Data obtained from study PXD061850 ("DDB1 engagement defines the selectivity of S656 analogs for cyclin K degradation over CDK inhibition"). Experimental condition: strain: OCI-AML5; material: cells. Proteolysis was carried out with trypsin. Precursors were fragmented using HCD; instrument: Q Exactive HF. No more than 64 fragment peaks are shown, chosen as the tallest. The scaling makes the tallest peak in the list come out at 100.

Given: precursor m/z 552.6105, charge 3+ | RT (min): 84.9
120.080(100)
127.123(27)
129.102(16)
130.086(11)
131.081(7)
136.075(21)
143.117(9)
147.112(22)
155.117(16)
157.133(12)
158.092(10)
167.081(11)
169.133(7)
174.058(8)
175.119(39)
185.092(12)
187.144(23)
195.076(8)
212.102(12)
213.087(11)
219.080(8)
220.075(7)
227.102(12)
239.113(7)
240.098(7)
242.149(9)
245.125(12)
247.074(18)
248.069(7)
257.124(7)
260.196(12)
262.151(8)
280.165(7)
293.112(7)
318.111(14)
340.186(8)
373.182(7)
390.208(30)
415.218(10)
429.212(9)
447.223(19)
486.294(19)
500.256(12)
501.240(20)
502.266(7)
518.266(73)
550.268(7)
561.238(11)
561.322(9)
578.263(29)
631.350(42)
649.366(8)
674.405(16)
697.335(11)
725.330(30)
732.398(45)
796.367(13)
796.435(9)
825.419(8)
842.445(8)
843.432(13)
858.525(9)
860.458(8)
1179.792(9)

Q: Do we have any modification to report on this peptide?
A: Yes, report an acetaldehyde adduct on the N-terminus.

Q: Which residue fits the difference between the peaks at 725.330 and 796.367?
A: A gap of 71.037 fits alanine (A), residue mass 71.037.

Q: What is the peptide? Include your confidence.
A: [Delta:H(2)C(2)]-KYEMFAQTLQQSR, 90%

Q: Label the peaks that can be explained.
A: immonium F 120.080 | a1 127.123 | immonium Y 136.075 | b1 155.117 | y1-NH3 158.092 | y1 175.119 | internal LQ 242.149 | y2-NH3 245.125 | internal QQ 257.124 | y2 262.151 | internal YE 293.112 | y3-NH3 373.182 | y3 390.208 | b3-H2O 429.212 | b3 447.223 | y4-H2O 500.256 | y4-NH3 501.240 | y4 518.266 | a4 550.268 | b4-NH3 561.238 | b4 578.263 | y5 631.350 | a5 697.335 | b5 725.330 | y6 732.398 | b6 796.367 | y7-H2O 842.445 | y7-NH3 843.432 | y7 860.458